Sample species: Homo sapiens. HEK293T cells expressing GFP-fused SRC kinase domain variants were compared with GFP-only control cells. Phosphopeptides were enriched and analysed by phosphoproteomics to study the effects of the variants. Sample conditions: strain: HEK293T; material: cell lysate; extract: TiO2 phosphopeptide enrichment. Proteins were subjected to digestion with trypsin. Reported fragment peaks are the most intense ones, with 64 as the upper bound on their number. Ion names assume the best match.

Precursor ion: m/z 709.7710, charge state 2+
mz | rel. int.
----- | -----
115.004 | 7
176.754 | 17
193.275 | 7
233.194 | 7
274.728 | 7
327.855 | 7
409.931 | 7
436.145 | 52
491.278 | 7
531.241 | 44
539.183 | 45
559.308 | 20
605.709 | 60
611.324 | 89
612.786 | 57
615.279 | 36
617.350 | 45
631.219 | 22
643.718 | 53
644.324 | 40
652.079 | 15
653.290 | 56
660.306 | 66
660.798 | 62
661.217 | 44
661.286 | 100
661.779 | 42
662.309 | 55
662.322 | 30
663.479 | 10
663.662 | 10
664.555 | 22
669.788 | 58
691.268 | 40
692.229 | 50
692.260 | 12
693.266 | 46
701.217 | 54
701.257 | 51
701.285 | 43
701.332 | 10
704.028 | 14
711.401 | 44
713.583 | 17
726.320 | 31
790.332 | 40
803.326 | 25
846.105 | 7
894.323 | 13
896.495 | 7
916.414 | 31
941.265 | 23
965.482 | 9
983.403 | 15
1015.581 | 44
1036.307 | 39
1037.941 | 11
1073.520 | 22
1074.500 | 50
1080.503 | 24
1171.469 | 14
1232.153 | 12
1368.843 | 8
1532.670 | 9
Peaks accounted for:
559.31  y4+
726.32  y5+ +S[Phospho]
983.40  y7+ +PC[Carbamidomethyl]
1171.47  y9+ +ST
436.15  b4+
701.26  p-NH3++
Putative peptide: C[Carbamidomethyl]SSTPC[Carbamidomethyl]S[Phospho]PMRR
ID confidence: high, 90%
Mods: carbamidomethylation on C1, carbamidomethylation on C6 and phosphorylation on S7 | Calculated monoisotopic mass: 1417.5302 Da | Error: -1.9 ppm | Explained intensity: 9% | Bonds covered: 4 of 10 | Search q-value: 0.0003 | From protein: Macrophage immunometabolism regulator (MACIR, Q96GV9) | Position in protein: 36-46 | Species: Homo sapiens | Measured neutral mass: 1417.527 Da | Order not shown by the fragments: C1-S2, S3-T4, P5-C6, P8-R11